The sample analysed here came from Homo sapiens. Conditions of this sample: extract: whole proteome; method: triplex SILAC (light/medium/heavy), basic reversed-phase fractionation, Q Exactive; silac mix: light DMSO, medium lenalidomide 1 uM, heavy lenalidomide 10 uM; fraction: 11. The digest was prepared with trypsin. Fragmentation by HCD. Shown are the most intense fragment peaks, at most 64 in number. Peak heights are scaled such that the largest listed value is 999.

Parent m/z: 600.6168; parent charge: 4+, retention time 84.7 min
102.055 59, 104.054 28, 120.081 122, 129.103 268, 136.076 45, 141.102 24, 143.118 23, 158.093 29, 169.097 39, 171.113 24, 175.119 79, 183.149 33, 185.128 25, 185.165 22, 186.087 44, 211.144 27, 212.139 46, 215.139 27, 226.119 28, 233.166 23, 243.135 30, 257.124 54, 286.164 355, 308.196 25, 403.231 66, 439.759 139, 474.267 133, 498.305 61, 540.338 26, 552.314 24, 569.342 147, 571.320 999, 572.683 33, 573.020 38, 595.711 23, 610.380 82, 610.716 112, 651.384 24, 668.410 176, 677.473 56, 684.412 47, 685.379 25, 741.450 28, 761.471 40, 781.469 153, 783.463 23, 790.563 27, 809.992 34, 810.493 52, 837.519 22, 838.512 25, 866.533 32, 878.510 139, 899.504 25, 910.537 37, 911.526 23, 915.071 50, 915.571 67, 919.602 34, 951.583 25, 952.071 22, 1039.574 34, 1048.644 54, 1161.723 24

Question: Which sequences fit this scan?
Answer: KNAAIAVLEELKKLPPLPAVER (99%)

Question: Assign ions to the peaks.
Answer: y5 = 571.320; y5 2+ = 286.164; b7 = 668.410; b6 = 569.342; y8 = 878.510; y8 2+ = 439.759; y4 = 474.267; b17 3+ isotope = 610.716; b17 3+ = 610.380; y1 = 175.119; b17 2+ isotope = 915.571; y3 = 403.231; b5 = 498.305; immonium E = 102.055; b20 2+ = 1048.644; int. NAA = 257.124; b15 2+ isotope = 810.493; b17 2+ = 915.071; y6 = 684.412; int. NA = 186.087; b14 2+ = 761.471; int. PA = 169.097; b16 3+ isotope = 573.020; b9 = 910.537; b15 2+ = 809.992; b10 = 1039.574; int. LP-CO = 183.149; b16 3+ = 572.683; int. LE = 243.135; y1-NH3 = 158.093; b2-NH3 = 226.119; int. LP = 211.144; int. LE-CO = 215.139; b15 3+ = 540.338; int. LPP = 308.196; y17 2+ = 951.583; int. AI = 185.128; b6-NH3 = 552.314; int. AV = 171.113; int. PA-CO = 141.102; b7-NH3 = 651.384; int. AV-CO = 143.118

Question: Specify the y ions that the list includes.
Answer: y1, y3, y4, y5, y6, y8 and y17.

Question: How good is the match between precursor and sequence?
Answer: The m/z should be 600.6151 in theory, so the error is +2.9 ppm.

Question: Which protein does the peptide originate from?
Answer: Double-stranded RNA-binding protein Staufen homolog 1 (STAU1, O95793), residues 239 to 260.